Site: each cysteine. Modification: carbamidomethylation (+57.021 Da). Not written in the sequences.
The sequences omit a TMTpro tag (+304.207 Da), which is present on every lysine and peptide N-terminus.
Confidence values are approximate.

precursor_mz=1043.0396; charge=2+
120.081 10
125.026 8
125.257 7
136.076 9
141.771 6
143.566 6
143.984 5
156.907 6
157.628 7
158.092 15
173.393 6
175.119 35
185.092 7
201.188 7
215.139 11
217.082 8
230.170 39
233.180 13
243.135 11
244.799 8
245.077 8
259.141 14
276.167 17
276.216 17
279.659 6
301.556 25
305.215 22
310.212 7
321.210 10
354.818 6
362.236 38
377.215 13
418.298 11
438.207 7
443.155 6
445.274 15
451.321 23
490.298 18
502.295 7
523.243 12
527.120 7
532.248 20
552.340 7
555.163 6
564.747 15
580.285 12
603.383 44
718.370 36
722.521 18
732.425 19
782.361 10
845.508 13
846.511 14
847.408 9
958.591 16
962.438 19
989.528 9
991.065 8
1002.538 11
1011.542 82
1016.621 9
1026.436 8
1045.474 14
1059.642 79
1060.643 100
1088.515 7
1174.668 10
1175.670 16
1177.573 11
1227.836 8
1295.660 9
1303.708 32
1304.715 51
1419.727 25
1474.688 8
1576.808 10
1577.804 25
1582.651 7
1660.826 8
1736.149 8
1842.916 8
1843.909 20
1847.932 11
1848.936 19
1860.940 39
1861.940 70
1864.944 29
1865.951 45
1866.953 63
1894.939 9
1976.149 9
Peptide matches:
  GM[Oxidation]GTDEDTLIEILTTR: 0.99
Modifications: oxidation on M2
Formula: C81[13C]7H150N20[15N]2O33S
Calculated mass: 2084.0632 Da
Error: +0.7 ppm
Intensity explained: 36%
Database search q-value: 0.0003
Protein's organism: Rattus norvegicus
Residues whose order the peaks leave open: G3-D5
Peak annotations: 158.092 y1-17 | 175.119 y1 | 259.141 y2-17 | 276.167 y2 | 305.215 intact tag | 362.236 b1 | 377.215 y3 | 445.274 b2-64 | 490.298 y4 | 502.295 b3-64 | 603.383 y5 | 718.370 b5-64 | 732.425 y6 | 782.361 b5 | 845.508 y7 | 847.408 b6-64 | 958.591 y8 | 962.438 b7-64 | 1026.436 b7 | 1059.642 y9 | 1060.643 y9 13C | 1174.668 y10 | 1303.708 y11 | 1576.808 y14

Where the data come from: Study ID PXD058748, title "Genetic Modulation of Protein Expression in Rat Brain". The sample analysed here came from Rattus norvegicus. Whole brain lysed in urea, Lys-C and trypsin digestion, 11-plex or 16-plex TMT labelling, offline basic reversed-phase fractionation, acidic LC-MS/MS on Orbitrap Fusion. Conditions of this sample: material: whole brain. The protease used was trypsin. The measurements used Orbitrap Fusion as the mass spectrometer and HCD for fragmentation.